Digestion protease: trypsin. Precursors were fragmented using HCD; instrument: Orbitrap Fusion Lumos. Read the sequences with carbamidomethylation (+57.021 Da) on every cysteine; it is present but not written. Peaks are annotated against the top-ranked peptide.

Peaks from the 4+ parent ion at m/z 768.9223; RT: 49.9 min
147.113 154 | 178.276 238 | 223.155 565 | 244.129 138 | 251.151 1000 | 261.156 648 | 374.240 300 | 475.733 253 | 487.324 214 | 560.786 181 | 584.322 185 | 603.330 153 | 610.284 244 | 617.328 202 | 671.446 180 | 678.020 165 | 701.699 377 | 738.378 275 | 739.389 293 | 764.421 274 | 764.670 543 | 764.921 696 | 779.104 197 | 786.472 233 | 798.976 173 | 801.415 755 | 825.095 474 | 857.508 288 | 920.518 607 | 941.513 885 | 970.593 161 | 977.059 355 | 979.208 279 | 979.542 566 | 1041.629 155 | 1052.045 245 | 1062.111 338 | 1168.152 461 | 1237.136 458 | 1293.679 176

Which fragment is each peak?
- 147.113: y1
- 261.156: y2
- 374.240: y3
- 487.324: y4
- 671.446: y6
- 786.472: y7
- 857.508: y8
- 970.593: y9
- 1041.629: y10
- 798.976: y15++
- 920.518: y17++
- 977.059: y18++
- 1062.111: y20++
- 1168.152: y22++
- 779.104: y22+++
- 941.513: y26+++
- 979.208: y27+++
- 251.151: b2
- 610.284: b5
- 738.378: b6
- 475.733: b8++
- 560.786: b10++
- 617.328: b11++
- 678.020: b18+++
- 1052.045: b19++
- 701.699: b19+++
- 739.389: b20+++
- 801.415: b22+++
- 1237.136: b23++
- 825.095: b23+++
- 1293.679: b24++
- 244.129: y2-NH3
- 223.155: a2
- 764.421: p-H2O++++
- 764.670: p-NH3++++
- 764.921: p-NH3++++ iso1
- 979.542: y27+++ iso1

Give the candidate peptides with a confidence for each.
- HLTEEKPDGLINEATRQVALADAILINK - confident

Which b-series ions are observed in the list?
b2, b5, b6, b8, b10, b11, b18, b19, b20, b22, b23 and b24.

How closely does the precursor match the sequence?
The calculated m/z equals 768.9227; accordingly, the error equals -0.5 ppm.

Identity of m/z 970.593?
m/z 970.593 is y9: the last 9 residues (LADAILINK), charge 1+.

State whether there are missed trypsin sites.
1 (after R16).